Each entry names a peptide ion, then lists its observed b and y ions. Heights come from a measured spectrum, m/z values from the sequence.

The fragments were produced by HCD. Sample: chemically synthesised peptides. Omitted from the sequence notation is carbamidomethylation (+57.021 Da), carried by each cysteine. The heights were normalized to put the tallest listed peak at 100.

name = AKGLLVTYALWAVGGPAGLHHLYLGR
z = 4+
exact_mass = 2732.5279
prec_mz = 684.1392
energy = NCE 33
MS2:
175.119 = 11 (y1), 232.140 = 5 (y2), 448.248 = 4 (y7²⁺), 508.288 = 9 (y4), 533.301 = 9 (y9²⁺),
617.346 = 20 (y11²⁺), 621.372 = 6 (y5), 644.377 = 4 (b12²⁺), 645.857 = 30 (y12²⁺), 674.368 = 100 (y13²⁺),
723.902 = 45 (y14²⁺), 758.431 = 14 (y6), 759.420 = 49 (y15²⁺), 846.508 = 5 (b8), 852.460 = 19 (y16²⁺),
895.490 = 14 (y7), 917.545 = 21 (b9), 1030.630 = 20 (b10), 1065.595 = 7 (y9), 1216.709 = 7 (b11),
1287.746 = 5 (b12)

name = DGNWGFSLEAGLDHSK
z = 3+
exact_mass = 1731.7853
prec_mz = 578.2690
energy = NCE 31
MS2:
147.113 = 6 (y1), 173.056 = 28 (b2), 186.106 = 1 (y3²⁺), 234.145 = 15 (y2), 287.099 = 46 (b3),
300.161 = 3 (y5²⁺), 328.672 = 12 (y6²⁺), 364.190 = 18 (y7²⁺), 371.204 = 29 (y3), 428.712 = 5 (y8²⁺),
473.178 = 7 (b4), 485.254 = 11 (y9²⁺), 486.231 = 29 (y4), 528.770 = 24 (y10²⁺), 530.199 = 4 (b5),
599.315 = 14 (y5), 602.304 = 17 (y11²⁺), 630.815 = 43 (y12²⁺), 656.336 = 82 (y6), 677.268 = 2 (b6),
723.854 = 16 (y13²⁺), 727.373 = 100 (y7), 764.300 = 2 (b7), 780.876 = 1 (y14²⁺), 856.416 = 61 (y8),
877.384 = 1 (b8), 969.500 = 19 (y9), 1006.427 = 2 (b9), 1056.532 = 28 (y10), 1203.600 = 4 (y11),
1260.622 = 7 (y12)

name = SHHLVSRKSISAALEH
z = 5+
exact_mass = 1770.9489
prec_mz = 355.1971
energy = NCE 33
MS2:
156.077 = 100 (y1), 181.582 = 2 (b3²⁺), 199.605 = 2 (y3²⁺), 225.098 = 44 (b2), 235.124 = 2 (y4²⁺),
238.124 = 1 (b4²⁺), 285.119 = 17 (y2), 344.861 = 1 (b9³⁺), 362.157 = 16 (b3), 371.212 = 1 (y10³⁺),
382.556 = 2 (b10³⁺), 398.203 = 18 (y3), 409.225 = 1 (b7²⁺), 411.567 = 1 (b11³⁺), 469.241 = 7 (y4),
473.272 = 1 (b8²⁺), 475.241 = 6 (b4), 516.789 = 3 (b9²⁺), 574.310 = 1 (b5)

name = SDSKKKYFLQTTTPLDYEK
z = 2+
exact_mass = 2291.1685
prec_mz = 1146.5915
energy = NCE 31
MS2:
147.113 = 10 (y1), 203.066 = 8 (b2), 276.155 = 10 (y2), 418.193 = 7 (b4), 439.219 = 49 (y3),
546.288 = 25 (b5), 554.246 = 30 (y4), 674.383 = 23 (b6), 764.383 = 100 (y6), 837.446 = 29 (b7),
865.430 = 18 (y7), 927.486 = 19 (b16²⁺), 966.478 = 11 (y8), 984.515 = 13 (b8), 1009.017 = 6 (b17²⁺),
1045.562 = 18 (y17²⁺), 1067.526 = 23 (y9), 1073.539 = 9 (b18²⁺), 1097.599 = 20 (b9), 1195.584 = 16 (y10),
1308.668 = 19 (y11), 1455.737 = 20 (y12), 1528.801 = 14 (b13), 1618.800 = 13 (y13)

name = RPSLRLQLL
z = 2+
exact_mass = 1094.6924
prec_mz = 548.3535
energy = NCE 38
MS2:
132.102 = 17 (y1), 245.186 = 16 (y2), 254.161 = 5 (b2), 305.693 = 16 (b5²⁺), 341.193 = 2 (b3),
362.235 = 7 (b6²⁺), 373.245 = 1 (y3), 426.264 = 20 (b7²⁺), 454.277 = 16 (b4), 470.303 = 8 (y8²⁺),
482.806 = 11 (b8²⁺), 610.378 = 2 (b5), 642.430 = 4 (y5), 723.462 = 12 (b6), 755.514 = 7 (y6),
842.546 = 20 (y7), 851.521 = 1 (b7), 939.599 = 100 (y8)

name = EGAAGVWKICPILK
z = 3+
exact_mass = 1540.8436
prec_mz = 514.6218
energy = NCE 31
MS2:
147.113 = 22 (y1), 187.071 = 4 (b2), 235.670 = 1 (y4²⁺), 258.108 = 2 (b3), 260.197 = 45 (y2),
315.686 = 2 (y5²⁺), 372.228 = 1 (y6²⁺), 373.281 = 1 (y3), 436.275 = 18 (y7²⁺), 456.751 = 1 (b9²⁺),
470.334 = 24 (y4), 529.315 = 58 (y8²⁺), 578.849 = 16 (y9²⁺), 607.360 = 100 (y10²⁺), 630.364 = 24 (y5),
641.834 = 31 (b12²⁺), 642.878 = 42 (y11²⁺), 678.397 = 10 (y12²⁺), 706.908 = 9 (y13²⁺), 743.448 = 37 (y6),
871.543 = 16 (y7), 1057.623 = 6 (y8)